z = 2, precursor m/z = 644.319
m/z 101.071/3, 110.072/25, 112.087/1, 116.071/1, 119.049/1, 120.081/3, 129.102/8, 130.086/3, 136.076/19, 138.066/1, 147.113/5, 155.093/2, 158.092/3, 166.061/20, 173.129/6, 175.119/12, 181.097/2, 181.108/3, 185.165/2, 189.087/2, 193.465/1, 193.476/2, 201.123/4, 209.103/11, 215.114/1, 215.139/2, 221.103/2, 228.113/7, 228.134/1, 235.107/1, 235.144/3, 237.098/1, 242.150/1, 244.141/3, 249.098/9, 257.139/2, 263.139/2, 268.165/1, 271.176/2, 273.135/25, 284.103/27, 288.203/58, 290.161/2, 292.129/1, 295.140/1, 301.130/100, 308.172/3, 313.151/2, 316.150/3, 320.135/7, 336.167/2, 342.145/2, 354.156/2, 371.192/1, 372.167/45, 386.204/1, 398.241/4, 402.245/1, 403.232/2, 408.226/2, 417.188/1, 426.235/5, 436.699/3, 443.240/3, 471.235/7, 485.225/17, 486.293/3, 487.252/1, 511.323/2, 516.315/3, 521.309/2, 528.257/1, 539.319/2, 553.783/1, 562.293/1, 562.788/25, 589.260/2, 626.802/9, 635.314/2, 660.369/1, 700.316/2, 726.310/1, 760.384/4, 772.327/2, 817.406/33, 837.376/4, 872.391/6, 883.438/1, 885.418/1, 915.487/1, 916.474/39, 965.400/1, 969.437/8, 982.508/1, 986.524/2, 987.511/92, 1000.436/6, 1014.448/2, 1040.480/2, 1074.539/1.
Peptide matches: {"YHAVGDQ[Deamidated]LDLR": "99%"}
PTMs: deamidation on Q7
Monoisotopic mass: 1286.6255 Da
Bond coverage: 9 of 10
Protein's organism: Homo sapiens
Fragment annotation:
| m/z | ion |
|---|---|
| 110.072 | imm H |
| 112.087 | imm R-NH3 |
| 136.076 | imm Y |
| 158.092 | y1-NH3 |
| 175.119 | y1 |
| 181.108 | internal HA-CO |
| 209.103 | internal HA |
| 228.134 | internal AVG |
| 271.176 | y2-NH3 |
| 273.135 | a2 |
| 288.203 | y2 |
| 301.130 | b2 |
| 308.172 | internal HAV |
| 354.156 | b3-H2O |
| 372.167 | b3 |
| 386.204 | y3-NH3 |
| 403.232 | y3 |
| 443.240 | a4 |
| 471.235 | b4 |
| 516.315 | y4 |
| 528.257 | b5 |
| 553.783 | y10-H2O(2+) |
| 562.788 | y10(2+) |
| 635.314 | precursor-H2O(2+) |
| 760.384 | y6 |
| 772.327 | b7 |
| 817.406 | y7 |
| 885.418 | b8 |
| 916.474 | y8 |
| 987.511 | y9 |
| 1000.436 | b9 |

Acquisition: The sample was obtained from Homo sapiens. Sample details: material: saliva; clinical group: healthy; fraction: 1. For digestion, trypsin was used. Precursor fragmentation: HCD.